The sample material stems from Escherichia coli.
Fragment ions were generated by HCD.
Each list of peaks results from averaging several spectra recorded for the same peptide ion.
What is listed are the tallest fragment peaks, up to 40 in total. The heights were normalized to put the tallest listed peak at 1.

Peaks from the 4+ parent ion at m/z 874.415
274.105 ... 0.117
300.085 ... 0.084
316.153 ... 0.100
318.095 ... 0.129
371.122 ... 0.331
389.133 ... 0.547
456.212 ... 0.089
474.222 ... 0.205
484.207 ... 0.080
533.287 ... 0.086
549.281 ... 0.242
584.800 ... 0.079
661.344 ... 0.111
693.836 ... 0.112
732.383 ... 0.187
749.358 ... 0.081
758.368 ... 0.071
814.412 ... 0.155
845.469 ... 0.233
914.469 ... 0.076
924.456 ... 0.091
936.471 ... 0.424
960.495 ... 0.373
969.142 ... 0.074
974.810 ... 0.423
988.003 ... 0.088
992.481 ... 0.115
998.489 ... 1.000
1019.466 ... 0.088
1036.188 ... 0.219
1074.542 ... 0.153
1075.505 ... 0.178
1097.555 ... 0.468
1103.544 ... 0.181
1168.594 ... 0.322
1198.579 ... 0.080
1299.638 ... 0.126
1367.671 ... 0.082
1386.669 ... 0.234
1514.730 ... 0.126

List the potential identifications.
ADSDIADGQTQRFDFSILQSMAHDLAQTAWR (secure)

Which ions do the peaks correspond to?
b3 = 274.105 | DSD-H2O internal = 300.085 | SDI internal = 316.153 | DSD internal = 318.095 | b4-H2O = 371.122 | b4 = 389.133 | b5-H2O = 484.207 | y4 = 533.287 | y9^2 = 549.281 | y10^2 = 584.800 | y5 = 661.344 | y12^2 = 693.836 | y6 = 732.383 | y13-NH3^2 = 749.358 | y14^2 = 814.412 | y7 = 845.469 | y16^2 = 914.469 | y24^3 = 936.471 | y8 = 960.495 | y25^3 = 974.810 | y17^2 = 988.003 | y26^3 = 998.489 | y27^3 = 1036.188 | y9 = 1097.555 | y29^3 = 1103.544 | y10 = 1168.594 | y11 = 1299.638 | y12 = 1386.669 | y13 = 1514.730

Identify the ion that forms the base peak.
The peak at m/z 998.489 belongs to y26^3, i.e. the last 26 residues (ADGQTQRFDFSILQSMAHDLAQTAWR), charge 3+.

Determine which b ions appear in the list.
b3 and b4.

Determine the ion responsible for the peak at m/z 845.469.
m/z 845.469 is identified as y7, representing the last 7 residues (LAQTAWR), charge 1+.

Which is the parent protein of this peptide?
Glucans biosynthesis protein D (mdoD, P40120), residues 33 to 63.